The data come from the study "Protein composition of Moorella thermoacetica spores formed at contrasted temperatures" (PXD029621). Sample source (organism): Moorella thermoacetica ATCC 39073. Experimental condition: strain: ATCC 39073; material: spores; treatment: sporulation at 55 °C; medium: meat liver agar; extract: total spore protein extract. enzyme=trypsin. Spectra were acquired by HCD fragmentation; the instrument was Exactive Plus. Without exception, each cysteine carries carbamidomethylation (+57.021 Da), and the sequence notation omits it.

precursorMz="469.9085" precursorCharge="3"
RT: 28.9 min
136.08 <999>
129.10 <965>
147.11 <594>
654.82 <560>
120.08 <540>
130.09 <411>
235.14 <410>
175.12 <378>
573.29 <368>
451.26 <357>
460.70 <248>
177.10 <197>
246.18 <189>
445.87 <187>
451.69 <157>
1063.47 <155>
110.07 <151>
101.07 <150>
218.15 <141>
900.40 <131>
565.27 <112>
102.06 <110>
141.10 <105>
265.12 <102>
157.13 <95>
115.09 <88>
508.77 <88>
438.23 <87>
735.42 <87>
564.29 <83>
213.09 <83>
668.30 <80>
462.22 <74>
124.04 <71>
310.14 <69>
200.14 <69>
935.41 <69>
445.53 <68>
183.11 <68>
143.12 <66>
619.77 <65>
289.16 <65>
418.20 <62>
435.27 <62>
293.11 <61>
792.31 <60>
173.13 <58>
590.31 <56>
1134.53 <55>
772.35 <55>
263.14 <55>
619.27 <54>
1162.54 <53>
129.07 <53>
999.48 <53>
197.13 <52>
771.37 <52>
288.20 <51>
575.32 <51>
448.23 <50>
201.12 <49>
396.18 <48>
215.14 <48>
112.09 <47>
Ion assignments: 147.11 = y1 | 246.18 = y2 | 451.26 = y7++ | 508.77 = y8++ | 573.29 = y9++ | 654.82 = y10++ | 263.14 = b2 | 1162.54 = b9 | 129.10 = y1-H2O | 130.09 = y1-NH3 | 564.29 = y9-H2O++ | 235.14 = a2 | 1134.53 = a9 | 265.12 = int YE-CO | 293.11 = int YE | 101.07 = imm(Q) | 102.06 = imm(E) | 112.09 = imm(R-NH3) | 136.08 = imm(Y)
ID: VYEDERELQVK
Conf.: 99%
Modifications: none; Chemical formula: C61H98N16O22; Theoretical neutral mass: 1406.7042 Da; Mass error: -0.3 ppm; Cleavages seen: 6 of 10; From protein: Copper amine oxidase-like protein (Moth_2343, Q2RG10); Observed mass: 1406.704 Da